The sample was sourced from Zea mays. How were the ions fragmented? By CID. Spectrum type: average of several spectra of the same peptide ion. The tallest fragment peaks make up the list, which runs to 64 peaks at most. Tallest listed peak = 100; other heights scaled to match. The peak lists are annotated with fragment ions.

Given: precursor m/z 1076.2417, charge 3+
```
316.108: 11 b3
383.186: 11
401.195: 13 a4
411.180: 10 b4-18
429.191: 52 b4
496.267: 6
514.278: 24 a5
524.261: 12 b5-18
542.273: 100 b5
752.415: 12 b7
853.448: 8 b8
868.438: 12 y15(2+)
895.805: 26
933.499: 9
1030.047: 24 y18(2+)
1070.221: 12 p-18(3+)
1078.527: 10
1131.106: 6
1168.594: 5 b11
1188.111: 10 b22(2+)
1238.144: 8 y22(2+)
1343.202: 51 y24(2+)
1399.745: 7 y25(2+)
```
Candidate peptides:
1. EEGIIPLTDSLPIIPQSFVTHSHQVEALR, probability 90%
Modified residues: none | Theoretical neutral mass: 3225.7034 Da | Share of listed intensity explained: 85% | Cleavages seen: 8 of 28